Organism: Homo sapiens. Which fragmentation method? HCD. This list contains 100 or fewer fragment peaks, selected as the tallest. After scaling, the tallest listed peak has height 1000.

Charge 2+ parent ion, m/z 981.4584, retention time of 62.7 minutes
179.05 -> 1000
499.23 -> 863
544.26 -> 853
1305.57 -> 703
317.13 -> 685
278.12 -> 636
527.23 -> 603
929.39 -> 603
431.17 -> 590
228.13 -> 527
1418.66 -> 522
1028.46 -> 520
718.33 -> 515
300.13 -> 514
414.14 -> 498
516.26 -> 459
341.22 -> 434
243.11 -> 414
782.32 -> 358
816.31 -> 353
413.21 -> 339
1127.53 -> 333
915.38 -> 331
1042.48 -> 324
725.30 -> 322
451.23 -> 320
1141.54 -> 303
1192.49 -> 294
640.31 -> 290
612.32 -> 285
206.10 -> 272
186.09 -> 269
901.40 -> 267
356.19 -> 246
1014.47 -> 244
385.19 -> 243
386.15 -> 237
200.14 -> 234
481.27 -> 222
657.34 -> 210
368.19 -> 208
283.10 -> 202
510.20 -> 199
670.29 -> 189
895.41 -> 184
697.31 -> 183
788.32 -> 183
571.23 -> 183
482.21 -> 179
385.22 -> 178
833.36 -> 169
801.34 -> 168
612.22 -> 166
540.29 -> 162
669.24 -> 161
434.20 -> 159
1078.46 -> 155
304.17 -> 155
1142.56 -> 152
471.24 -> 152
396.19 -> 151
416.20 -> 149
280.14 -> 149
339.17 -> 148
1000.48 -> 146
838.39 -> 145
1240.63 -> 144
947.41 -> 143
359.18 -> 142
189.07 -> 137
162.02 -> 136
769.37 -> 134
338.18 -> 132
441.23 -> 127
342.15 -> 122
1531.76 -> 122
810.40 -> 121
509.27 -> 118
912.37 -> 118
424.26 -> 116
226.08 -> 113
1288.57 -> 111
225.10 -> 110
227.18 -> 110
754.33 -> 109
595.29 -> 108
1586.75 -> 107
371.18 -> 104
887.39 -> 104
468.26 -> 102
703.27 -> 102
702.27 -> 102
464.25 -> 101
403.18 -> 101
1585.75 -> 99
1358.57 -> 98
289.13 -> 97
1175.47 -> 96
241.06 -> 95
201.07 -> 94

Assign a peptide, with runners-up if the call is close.
MGQNLILNMNDHGFVVC[+57.0215]
Probability correct: 0.99

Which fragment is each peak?
y1: 179.05
y2: 278.12
y6: 718.33
y7: 833.36
y8: 947.41
y10: 1192.49
y11: 1305.57
y12: 1418.66
b2: 189.07
b3: 317.13
b4: 431.17
b5: 544.26
b6: 657.34
y3-H2O: 359.18
y8-H2O: 929.39
b4-NH3: 414.14
b5-NH3: 527.23
b6-NH3: 640.31
a3: 289.13
a4: 403.18
a5: 516.26
internal GQN: 300.13
internal GFV: 304.17
internal NLI: 341.22
internal HGF: 342.15
internal QNL: 356.19
internal GQNL: 413.21
internal HGFV: 441.23

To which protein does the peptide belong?
6-phosphogluconate dehydrogenase, decarboxylating (PGD, P52209), residues 14 to 30.

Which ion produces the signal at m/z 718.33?
The signal at m/z 718.33 corresponds to y6, namely the last 6 residues (HGFVVC), charge 1+.

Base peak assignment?
The m/z 179.05 peak is y1, meaning the last residue (C), charge 1+.

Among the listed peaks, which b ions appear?
b2, b3, b4, b5 and b6.